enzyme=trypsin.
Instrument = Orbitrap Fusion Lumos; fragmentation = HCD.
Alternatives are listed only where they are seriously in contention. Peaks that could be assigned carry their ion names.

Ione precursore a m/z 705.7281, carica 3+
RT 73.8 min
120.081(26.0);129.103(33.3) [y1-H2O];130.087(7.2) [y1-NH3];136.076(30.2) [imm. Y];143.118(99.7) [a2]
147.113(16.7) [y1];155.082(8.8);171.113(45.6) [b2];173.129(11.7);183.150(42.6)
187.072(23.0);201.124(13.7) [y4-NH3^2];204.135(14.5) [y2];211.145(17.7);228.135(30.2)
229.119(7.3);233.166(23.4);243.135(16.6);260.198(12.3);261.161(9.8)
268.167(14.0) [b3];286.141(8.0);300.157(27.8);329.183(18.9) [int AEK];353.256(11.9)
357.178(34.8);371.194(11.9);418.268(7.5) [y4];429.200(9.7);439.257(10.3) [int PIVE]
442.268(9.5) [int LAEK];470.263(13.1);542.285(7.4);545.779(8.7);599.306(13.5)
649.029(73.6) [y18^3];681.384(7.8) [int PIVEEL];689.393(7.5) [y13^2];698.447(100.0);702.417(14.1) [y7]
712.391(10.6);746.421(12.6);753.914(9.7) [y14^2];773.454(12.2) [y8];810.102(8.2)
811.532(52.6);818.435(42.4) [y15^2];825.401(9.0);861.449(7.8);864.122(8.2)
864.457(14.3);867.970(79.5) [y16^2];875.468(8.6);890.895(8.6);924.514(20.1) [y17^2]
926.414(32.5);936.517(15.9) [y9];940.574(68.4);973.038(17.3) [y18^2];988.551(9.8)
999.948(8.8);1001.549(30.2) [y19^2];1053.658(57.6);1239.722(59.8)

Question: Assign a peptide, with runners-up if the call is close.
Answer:
#1 LGPIVEELAEKYAGQVTIGK (very strong, 99%)
Probably mixed in: AVGELELPVEILK (2+), giving b3 = 228.135; y2 = 260.198; b4 = 357.178; b5 = 470.263; b6 = 599.306; y6 = 698.447; b7 = 712.391; y7 = 811.532; y8 = 940.574; y9 = 1053.658; y11 = 1239.722